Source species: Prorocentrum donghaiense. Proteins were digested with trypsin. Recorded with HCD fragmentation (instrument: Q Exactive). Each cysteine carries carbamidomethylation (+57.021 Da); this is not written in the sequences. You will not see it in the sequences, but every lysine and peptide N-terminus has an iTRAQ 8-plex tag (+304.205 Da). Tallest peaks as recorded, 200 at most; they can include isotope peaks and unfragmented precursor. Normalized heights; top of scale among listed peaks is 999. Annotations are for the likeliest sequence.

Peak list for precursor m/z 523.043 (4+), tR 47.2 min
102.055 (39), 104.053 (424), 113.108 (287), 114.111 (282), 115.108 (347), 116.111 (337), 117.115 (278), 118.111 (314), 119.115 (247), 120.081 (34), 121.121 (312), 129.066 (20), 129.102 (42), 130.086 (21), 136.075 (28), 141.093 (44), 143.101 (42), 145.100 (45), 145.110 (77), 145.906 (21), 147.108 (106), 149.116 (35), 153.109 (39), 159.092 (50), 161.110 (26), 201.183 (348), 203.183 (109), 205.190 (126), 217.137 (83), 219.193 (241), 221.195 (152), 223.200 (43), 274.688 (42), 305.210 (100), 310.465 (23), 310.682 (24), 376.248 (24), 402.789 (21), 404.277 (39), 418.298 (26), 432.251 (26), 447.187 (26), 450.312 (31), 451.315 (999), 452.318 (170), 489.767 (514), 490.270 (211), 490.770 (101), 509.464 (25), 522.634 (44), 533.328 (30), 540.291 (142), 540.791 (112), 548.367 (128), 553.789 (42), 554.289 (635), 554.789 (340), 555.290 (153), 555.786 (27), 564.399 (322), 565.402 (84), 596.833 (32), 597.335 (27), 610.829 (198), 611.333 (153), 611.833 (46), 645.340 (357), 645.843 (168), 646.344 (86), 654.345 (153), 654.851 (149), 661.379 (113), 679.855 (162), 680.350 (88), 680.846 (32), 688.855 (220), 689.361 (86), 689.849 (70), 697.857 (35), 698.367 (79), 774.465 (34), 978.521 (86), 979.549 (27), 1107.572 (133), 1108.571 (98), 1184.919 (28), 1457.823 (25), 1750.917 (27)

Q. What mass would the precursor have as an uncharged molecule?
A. (m/z − 1.00728) × 4 = 2088.143 Da.

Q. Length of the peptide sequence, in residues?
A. 13 amino acid residues.

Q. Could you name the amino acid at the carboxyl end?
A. Lysine (K)

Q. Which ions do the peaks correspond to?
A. 451.315 -> y1, 554.289 -> b7^2, 489.767 -> b6^2, 104.053 -> imm M, 645.340 -> b9-H2O^2, 115.108 -> reporter ion, 554.789 -> b7^2 isotope, 116.111 -> reporter ion, 564.399 -> y2, 118.111 -> reporter ion, 121.121 -> reporter ion, 113.108 -> reporter ion, 114.111 -> reporter ion, 117.115 -> reporter ion, 119.115 -> reporter ion, 688.855 -> b10-H2O^2, 490.270 -> b6^2 isotope, 610.829 -> b8^2, 452.318 -> y1 isotope, 645.843 -> b9-H2O^2 isotope, 654.345 -> b9^2, 555.290 -> b7^2 2nd isotope, 611.333 -> b8^2 isotope, 654.851 -> b9^2 isotope, 1107.572 -> b7, 490.770 -> b6^2 2nd isotope, 305.210 -> cleaved tag, 1108.571 -> b7 isotope, 978.521 -> b6, 646.344 -> b9-H2O^2 2nd isotope, 689.361 -> b10-H2O^2 isotope, 565.402 -> y2 isotope, 611.833 -> b8^2 2nd isotope, 102.055 -> imm E, 697.857 -> b10^2, 432.251 -> b5^2, 447.187 -> internal PFSD, 376.248 -> b1

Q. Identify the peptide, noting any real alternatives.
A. ARPFSDELSSMIK, 99%

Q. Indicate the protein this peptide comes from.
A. F-ATPase gamma subunit (PCOR1329_LOCUS25921, A0ABN9S2D6, Prorocentrum cordatum), residues 179 to 191; number of other genes with the same peptide: 7.

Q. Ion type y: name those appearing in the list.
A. y1 and y2.

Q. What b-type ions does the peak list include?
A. b1, b5, b6, b7, b8, b9 and b10.

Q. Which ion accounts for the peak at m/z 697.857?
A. The peak at m/z 697.857 belongs to b10^2, i.e. the first 10 residues (ARPFSDELSS), charge 2+.